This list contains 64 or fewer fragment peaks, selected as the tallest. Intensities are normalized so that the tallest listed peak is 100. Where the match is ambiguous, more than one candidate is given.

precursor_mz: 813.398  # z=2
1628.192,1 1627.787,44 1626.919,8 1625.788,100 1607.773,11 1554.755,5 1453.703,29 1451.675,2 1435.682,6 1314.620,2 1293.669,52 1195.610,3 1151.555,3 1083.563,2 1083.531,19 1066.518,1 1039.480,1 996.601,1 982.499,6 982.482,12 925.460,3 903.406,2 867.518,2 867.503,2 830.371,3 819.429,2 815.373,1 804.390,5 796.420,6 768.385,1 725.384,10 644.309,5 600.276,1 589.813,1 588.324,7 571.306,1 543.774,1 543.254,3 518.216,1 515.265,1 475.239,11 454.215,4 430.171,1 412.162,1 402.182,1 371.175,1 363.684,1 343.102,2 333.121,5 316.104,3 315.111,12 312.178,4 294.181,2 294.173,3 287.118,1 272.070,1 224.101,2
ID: ATC[Carbamidomethyl]PITGEAHLYHR (very strong, 99%)
Elemental formula: C70H108N22O21S | Matched intensity: 74% | Cleavages seen: 13 of 13 | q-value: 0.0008 | From protein: Large ribosomal subunit protein bL32 (rpmF, A5FM90) | Protein positions: 28-41 | Species: Flavobacterium johnsoniae | Measured neutral mass: 1624.781 Da | Residues the ladder does not order: none
Annotation:
  312.178 y2
  315.111 b3-H2O
  333.121 b3
  371.175 internal C[Carbamidomethyl]PI
  402.182 a4
  412.162 b4-H2O
  430.171 b4
  475.239 y3
  515.265 a5
  543.254 b5
  571.306 y4-NH3
  588.324 y4
  589.813 y10-H2O^2
  644.309 b6
  725.384 y5
  796.420 y6
  804.390 p-H2O^2
  830.371 b8
  925.460 y7
  982.482 y8
  1066.518 y9-NH3
  1083.531 y9
  1151.555 b11
  1293.669 y11
  1314.620 b12
  1435.682 y12-H2O
  1451.675 b13
  1453.703 y12
  1554.755 y13
  1625.788 p

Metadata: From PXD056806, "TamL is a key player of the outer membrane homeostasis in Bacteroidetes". The sample was prepared from Flavobacterium johnsoniae. Recorded for this sample: medium: CYE medium. Digestion of the proteins employed trypsin. MS/MS acquired on timsTOF Pro.